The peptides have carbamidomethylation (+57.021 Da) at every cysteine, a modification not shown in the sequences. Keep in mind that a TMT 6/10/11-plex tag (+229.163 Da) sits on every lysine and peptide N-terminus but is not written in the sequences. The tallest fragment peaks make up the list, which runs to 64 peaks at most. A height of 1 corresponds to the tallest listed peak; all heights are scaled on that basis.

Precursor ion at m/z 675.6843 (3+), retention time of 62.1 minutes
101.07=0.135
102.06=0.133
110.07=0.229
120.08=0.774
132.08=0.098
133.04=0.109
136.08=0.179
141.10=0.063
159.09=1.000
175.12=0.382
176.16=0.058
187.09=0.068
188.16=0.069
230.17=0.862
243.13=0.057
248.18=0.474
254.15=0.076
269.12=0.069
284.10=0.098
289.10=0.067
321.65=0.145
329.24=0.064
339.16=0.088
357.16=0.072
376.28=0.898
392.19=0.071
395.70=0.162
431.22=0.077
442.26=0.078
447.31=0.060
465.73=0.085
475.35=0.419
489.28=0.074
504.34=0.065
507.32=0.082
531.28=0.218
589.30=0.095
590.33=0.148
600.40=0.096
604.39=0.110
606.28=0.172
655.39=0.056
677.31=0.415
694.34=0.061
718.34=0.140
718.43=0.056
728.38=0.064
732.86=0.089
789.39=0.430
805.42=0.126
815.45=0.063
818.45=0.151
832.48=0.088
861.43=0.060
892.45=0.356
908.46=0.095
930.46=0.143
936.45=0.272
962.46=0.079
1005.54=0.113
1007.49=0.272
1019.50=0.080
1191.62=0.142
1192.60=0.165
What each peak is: 376.28 is y1, 475.35 is y2, 604.39 is y3, 718.43 is y4, 832.48 is y5, 589.30 is b3, 789.39 is b5, 936.45 is b6, 1007.49 is b7, 815.45 is y5-NH3, 908.46 is a6, 102.06 is immonium E, 120.08 is immonium F, 159.09 is immonium W, 230.17 is cleaved tag
First choice: TEEEAFAWNNEVK
Confidence: 99%
Mods: only the fixed ones; Formula: C85[13C]8H139N19[15N]2O29; Share of listed intensity explained: 47%; Bonds covered: 9 of 12; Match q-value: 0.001; Protein match: aldehyde dehydrogenase (NAD(+)) (ALDH7A1, I3KYC1); Organism: Oreochromis niloticus; Precursor neutral mass: 2024.031 Da

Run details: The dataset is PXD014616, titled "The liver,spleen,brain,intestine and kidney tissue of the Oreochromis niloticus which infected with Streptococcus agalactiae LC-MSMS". The sample is from Oreochromis niloticus niloticus. Experimental condition: fraction: 5. The digesting enzyme was trypsin. Which instrument and fragmentation? Q Exactive and HCD.